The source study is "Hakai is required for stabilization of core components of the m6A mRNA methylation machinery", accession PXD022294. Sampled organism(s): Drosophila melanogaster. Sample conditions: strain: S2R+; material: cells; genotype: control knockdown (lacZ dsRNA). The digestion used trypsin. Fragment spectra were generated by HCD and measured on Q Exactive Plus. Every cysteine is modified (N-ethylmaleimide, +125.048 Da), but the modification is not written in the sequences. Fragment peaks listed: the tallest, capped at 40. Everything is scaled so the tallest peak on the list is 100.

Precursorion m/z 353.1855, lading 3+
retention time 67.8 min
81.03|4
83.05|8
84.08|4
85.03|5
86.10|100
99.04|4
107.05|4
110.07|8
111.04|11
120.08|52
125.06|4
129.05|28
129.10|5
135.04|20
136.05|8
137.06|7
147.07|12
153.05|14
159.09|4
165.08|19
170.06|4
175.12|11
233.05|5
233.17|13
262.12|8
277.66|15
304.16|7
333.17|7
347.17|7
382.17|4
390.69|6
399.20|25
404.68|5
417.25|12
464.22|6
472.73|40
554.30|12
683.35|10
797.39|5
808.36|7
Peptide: LFNEHIER, probability 99%
PTMs: none
Elemental formula: C47H72N14O14
Share of listed intensity explained: 64%
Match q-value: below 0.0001
From protein: Derlin (Der-2, Q9VEU2)
Position in protein: 206-213
Precursor neutral mass: 1056.535 Da
Order taken from the database: none
Labelled peaks: 175.12 is y1, 304.16 is y2, 417.25 is y3, 554.30 is y4, 277.66 is y4(2+), 683.35 is y5, 797.39 is y6, 399.20 is y6(2+), 472.73 is y7(2+), 333.17 is y5-H2O(2+), 390.69 is y6-NH3(2+), 464.22 is y7-NH3(2+), 233.17 is a2, 262.12 is internal FN, 86.10 is imm(L/I), 110.07 is imm(H), 120.08 is imm(F)